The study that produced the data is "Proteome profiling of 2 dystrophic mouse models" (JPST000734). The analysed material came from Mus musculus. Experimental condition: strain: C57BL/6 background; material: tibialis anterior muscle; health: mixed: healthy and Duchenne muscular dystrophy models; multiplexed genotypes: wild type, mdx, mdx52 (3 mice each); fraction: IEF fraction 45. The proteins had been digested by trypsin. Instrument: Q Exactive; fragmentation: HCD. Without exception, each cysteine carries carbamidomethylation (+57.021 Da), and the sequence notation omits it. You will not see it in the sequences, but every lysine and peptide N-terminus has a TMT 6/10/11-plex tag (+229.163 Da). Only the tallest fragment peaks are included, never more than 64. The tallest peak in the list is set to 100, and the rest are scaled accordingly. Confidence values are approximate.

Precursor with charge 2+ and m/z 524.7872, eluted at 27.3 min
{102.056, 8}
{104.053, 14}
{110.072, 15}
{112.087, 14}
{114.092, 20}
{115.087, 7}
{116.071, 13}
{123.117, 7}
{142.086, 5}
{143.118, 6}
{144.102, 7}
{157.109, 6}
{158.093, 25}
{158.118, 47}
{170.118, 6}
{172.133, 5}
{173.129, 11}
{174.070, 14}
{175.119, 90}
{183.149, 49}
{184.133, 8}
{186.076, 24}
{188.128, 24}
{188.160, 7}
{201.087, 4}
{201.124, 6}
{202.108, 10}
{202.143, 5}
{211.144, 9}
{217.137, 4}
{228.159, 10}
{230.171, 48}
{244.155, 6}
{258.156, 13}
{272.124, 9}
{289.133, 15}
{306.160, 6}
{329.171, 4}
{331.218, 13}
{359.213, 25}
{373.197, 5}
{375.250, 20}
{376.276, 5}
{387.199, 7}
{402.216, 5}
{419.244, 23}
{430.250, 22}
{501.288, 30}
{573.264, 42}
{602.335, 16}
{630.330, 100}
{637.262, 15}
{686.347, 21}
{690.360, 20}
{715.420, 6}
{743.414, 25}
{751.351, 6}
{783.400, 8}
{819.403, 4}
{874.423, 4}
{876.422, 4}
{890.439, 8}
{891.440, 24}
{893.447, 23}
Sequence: EAAEIMR (confidence 99%)
Chemical formula: C41[13C]4H78N11[15N]O14S
Precursor error: +1.2 ppm
Share of listed intensity explained: 49%
Bond coverage: 6 of 6
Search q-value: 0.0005
Source protein: MAP kinase-activated protein kinase 3 (Mapkapk3, Q3UMW7)
Order not fixed by the main ion series: none
Ions assigned: imm. E at 102.056; imm. M at 104.053; imm. R-NH3 at 112.087; y(1)-H2O at 157.109; y(1)-NH3 at 158.093; y(1) at 175.119; tag ion at 230.171; internal AAE at 272.124; y(2)-NH3 at 289.133; y(2) at 306.160; a(1) at 331.218; b(1) at 359.213; y(3)-NH3 at 402.216; y(3) at 419.244; b(2) at 430.250; b(3) at 501.288; a(4) at 602.335; b(4) at 630.330; y(6) at 690.360; a(5) at 715.420; b(5) at 743.414